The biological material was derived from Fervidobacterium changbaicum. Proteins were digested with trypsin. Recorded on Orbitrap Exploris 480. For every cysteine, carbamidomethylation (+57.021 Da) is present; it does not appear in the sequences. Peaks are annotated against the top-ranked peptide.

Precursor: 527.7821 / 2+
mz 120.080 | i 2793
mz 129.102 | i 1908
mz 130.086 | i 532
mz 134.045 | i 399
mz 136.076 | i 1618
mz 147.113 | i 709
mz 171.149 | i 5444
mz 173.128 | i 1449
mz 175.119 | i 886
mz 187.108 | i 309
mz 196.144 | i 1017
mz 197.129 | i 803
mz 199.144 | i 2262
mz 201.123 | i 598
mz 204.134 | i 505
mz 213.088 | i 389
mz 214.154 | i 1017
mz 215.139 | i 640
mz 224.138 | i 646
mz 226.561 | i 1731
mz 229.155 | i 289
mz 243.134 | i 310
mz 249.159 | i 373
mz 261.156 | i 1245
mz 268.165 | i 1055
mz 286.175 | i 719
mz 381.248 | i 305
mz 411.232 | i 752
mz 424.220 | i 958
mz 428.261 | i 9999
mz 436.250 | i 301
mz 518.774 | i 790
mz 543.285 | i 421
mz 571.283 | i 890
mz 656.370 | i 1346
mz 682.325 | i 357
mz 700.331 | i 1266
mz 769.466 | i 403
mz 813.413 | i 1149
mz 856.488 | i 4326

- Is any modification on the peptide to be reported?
  No, there is none to report.

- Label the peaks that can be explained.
  120.080 -> imm(F); 129.102 -> y1-H2O; 136.076 -> imm(Y); 700.331 -> y6; 261.156 -> y3; 813.413 -> y7; 214.154 -> a2; 424.220 -> y4; 571.283 -> y5; 518.774 -> precursor-H2O++; 147.113 -> y1; 224.138 -> b2-H2O; 130.086 -> y1-NH3; 204.134 -> y2; 682.325 -> y6-H2O; 187.108 -> y2-NH3

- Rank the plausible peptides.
  QLIEFYGGK
Confidence in the match: very high, 99%
Runners-up: none close
Likely also present: VVSILDPGVR, 2+, precursor 527.82. Ions: 175.119 -> y1; 199.144 -> b2; 286.175 -> b3; 428.261 -> y4; 543.285 -> y5; 656.370 -> y6; 856.488 -> y8